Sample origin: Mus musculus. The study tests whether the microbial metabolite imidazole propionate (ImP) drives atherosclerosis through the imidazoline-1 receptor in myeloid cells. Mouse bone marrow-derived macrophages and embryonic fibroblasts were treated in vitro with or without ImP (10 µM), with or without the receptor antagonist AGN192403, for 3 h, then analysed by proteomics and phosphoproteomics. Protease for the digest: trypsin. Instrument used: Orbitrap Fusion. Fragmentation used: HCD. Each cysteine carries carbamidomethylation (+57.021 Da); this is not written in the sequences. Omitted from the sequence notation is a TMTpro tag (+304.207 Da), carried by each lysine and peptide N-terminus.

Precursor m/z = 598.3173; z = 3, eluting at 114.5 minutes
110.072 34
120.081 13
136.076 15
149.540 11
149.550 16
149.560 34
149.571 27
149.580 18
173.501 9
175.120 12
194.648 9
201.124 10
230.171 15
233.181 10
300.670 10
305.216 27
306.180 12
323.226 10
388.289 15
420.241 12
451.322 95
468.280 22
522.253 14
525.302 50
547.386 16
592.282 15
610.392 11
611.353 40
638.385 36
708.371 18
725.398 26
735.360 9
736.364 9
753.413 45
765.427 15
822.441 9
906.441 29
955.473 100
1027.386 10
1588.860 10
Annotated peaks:
451.322	y1+
611.353	y2+
306.180	y2++
725.398	y3+
468.280	b1+
525.302	b2+
638.385	b3+
753.413	b4+
955.473	b6+
708.371	y3-NH3+
822.441	b5-H2O+
610.392	a3+
136.076	Y immonium
305.216	tag ion
Best candidate: YGLDSDLNCK (very high, 99%)
Mods: only the fixed ones | Formula: C65[13C]14H127N15[15N]4O25S | Theoretical neutral mass: 1791.9322 Da | Error: -1.2 ppm | Intensity explained: 56% | Backbone bonds with an ion: 8 of 9 | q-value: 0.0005 | Precursor neutral mass: 1791.930 Da | Order taken from the database: S5-D6